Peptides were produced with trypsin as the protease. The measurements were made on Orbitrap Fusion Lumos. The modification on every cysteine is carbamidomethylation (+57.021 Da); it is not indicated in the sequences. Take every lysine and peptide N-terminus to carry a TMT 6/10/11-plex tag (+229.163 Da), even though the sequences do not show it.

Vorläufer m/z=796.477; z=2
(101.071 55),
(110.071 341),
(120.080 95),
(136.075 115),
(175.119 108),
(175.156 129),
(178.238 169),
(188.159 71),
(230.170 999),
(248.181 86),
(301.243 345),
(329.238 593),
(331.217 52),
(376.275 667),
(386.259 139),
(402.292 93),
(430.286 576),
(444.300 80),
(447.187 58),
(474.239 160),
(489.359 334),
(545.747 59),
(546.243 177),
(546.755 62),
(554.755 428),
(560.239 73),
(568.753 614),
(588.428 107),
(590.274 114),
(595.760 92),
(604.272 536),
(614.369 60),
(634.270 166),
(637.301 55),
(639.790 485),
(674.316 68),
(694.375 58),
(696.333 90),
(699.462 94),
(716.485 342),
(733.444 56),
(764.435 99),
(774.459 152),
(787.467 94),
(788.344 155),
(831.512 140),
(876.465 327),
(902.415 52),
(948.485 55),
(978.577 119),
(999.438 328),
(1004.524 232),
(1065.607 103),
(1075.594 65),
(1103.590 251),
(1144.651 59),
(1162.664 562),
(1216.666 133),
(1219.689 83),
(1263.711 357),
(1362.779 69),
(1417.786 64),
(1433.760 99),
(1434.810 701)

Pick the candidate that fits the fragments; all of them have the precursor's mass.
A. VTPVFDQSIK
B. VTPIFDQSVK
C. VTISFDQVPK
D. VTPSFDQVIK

It's D: VTPSFDQVIK.

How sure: very high
Marked peaks:
m/z 101.071: Imm-Q
m/z 120.080: Imm-F
m/z 230.170: intact tag
m/z 301.243: a1
m/z 329.238: b1
m/z 376.275: y1
m/z 402.292: a2
m/z 430.286: b2
m/z 447.187: PSFD internal
m/z 489.359: y2
m/z 588.428: y3
m/z 614.369: b4
m/z 674.316: PSFDQV internal
m/z 699.462: y4-17
m/z 716.485: y4
m/z 787.467: parent-18^2
m/z 831.512: y5
m/z 876.465: b6
m/z 978.577: y6
m/z 1004.524: b7
m/z 1065.607: y7
m/z 1075.594: a8
m/z 1103.590: b8
m/z 1144.651: y8-18
m/z 1162.664: y8
m/z 1216.666: b9
m/z 1263.711: y9